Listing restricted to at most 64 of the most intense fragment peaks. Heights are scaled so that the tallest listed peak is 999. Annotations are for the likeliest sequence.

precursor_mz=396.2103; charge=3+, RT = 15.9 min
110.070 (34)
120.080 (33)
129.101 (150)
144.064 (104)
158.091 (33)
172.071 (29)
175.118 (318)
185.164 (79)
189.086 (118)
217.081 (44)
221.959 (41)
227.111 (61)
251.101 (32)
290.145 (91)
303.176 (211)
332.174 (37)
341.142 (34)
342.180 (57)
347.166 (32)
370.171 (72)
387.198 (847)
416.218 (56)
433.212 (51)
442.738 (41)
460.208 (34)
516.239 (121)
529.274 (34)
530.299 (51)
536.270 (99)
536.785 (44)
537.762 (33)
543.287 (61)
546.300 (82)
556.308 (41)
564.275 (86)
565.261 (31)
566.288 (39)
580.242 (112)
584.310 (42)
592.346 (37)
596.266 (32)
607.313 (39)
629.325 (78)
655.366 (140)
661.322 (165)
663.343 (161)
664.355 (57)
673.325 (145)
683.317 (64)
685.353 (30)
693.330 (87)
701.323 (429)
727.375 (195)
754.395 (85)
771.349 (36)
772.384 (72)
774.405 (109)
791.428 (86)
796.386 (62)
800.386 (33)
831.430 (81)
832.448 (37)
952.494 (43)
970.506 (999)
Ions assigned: 175.118 is y1 +R | 303.176 is y2 +Q | 546.300 is y4 +KD | 661.322 is y5 +D | 774.405 is y6 +I | 831.430 is y7 +G | 416.218 is y7(2+) | 158.091 is y1-17 | 529.274 is y4-17 | 442.738 is y8-18(2+)
Hits: {"IGGGAGIDKDQR": "high, 99%"}
Modifications: none | Monoisotopic mass: 1185.6102 Da | Intensity explained: 17% | Bond coverage: 6 of 11 | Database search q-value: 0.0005 | Measured neutral mass: 1185.609 Da

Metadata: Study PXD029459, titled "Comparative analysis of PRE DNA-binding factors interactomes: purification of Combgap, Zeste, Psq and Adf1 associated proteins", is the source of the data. The sample was prepared from Drosophila melanogaster. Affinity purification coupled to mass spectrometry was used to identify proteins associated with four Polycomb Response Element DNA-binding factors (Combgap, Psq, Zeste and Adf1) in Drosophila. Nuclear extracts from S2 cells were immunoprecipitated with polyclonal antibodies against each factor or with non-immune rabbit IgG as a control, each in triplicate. The sample: strain: S2 cells; material: nuclear extract; extract: immunoprecipitation eluate. The peptides result from digestion with trypsin. For these measurements the instrument was Orbitrap Fusion Lumos.